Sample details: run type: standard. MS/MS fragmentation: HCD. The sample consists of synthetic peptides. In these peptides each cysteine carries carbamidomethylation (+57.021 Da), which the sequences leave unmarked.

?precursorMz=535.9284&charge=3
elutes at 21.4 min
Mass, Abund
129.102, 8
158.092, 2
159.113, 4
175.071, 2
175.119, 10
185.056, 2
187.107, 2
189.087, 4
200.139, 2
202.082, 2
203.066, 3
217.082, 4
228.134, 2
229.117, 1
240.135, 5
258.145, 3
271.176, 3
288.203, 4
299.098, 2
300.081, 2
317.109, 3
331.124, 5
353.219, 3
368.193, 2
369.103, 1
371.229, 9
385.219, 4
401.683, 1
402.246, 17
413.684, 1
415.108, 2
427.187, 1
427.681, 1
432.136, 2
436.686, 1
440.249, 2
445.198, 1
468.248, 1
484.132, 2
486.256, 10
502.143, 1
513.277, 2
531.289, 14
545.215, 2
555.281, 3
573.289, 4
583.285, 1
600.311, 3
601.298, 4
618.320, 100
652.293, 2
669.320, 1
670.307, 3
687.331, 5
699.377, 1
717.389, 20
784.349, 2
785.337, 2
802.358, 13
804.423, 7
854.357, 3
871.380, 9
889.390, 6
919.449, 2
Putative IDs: {"KEIDSNDSVSENLR": "confident, 99%"}
Modified residues: none | Formula: C64H108N20O28 | Calculated mass: 1604.7642 Da | Mass error: -0.5 ppm | Explained intensity: 91% | Neutral mass: 1604.763 Da | Stretches of unproven order: K1-E2
Peak annotations: y1 +R (175.119), y2 +L (288.203), y3 +N (402.246), y4 +E (531.289), y5 +S (618.320), y6 +V (717.389), y7 +S (804.423), y8 +D (919.449), b2 +KE (258.145), b3 +I (371.229), b4 +D (486.256), b5 +S (573.289), b6 +N (687.331), b7 +D (802.358), b7²⁺ (401.683), b8 +S (889.390), b8²⁺ (445.198), y1-NH3 (158.092), y2-NH3 (271.176), y3-NH3 (385.219), y4-H2O (513.277), y5-H2O (600.311), y5-NH3 (601.298), y6-H2O (699.377), b2-H2O (240.135), b3-H2O (353.219), b4-H2O (468.248), b5-H2O (555.281), b6-H2O (669.320), b6-NH3 (670.307), b7-H2O (784.349), b7-NH3 (785.337), b8-H2O (871.380), b8-NH3²⁺ (436.686), int(SV-CO) (159.113), int(DS-CO) (175.071), int(DS-H2O) (185.056), int(SV) (187.107), int(SE-CO) (189.087), int(NL-CO) (200.139), int(SN) (202.082), int(DS) (203.066), int(SE) (217.082), int(NL) (228.134), int(ID) (229.117), int(DSN-H2O) (299.098), int(DSN) (317.109), int(SEN) (331.124), int(DSND) (432.136)